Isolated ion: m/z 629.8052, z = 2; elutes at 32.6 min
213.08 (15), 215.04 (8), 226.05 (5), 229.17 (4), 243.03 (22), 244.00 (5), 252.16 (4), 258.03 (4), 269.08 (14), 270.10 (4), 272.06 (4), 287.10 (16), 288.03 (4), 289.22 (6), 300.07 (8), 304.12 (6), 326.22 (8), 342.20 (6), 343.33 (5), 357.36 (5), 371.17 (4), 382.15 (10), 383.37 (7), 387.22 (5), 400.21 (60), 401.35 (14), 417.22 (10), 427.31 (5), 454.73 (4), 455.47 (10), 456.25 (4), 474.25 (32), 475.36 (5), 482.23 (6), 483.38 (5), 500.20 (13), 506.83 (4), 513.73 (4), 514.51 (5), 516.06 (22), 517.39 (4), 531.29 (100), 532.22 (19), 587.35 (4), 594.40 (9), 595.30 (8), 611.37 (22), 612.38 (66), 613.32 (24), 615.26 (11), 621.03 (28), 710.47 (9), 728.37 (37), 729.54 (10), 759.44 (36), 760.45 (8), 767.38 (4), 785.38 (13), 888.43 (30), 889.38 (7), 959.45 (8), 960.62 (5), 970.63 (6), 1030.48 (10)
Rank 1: IDAAEEVGGQNR [0.99]
Share of listed intensity explained: 61%
Bond coverage: 8 of 11
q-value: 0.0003
Protein: Putative redox protein (HNR31_002658, A0A7V9Z8D0)
Taxon: Thermaerobacillus caldiproteolyticus
Measured neutral mass: 1257.596 Da
Peak assignments: 229.17: b2 | 289.22: y2 | 300.07: b3 | 371.17: b4 | 400.21: y3-NH3 | 401.35: y3-NH3 iso1 | 417.22: y3 | 474.25: y4 | 475.36: y4 iso1 | 482.23: b5-H2O | 500.20: b5 | 516.06: y10 2+ | 531.29: y5 | 532.22: y5 iso1 | 611.37: b6-H2O | 621.03: prec-H2O 2+ | 728.37: b7 | 729.54: b7 iso1 | 759.44: y7 | 760.45: y7 iso1 | 767.38: b8-H2O | 785.38: b8 | 888.43: y8 | 889.38: y8 iso1 | 959.45: y9 | 960.62: y9 iso1 | 1030.48: y10

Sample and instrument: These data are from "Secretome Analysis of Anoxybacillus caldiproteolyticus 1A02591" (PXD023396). The sample is from Thermaerobacillus caldiproteolyticus. Proteins were digested with trypsin. Fragmentation: CID; instrument: LTQ Orbitrap Elite. Expect fragment mass errors of up to 0.5 m/z.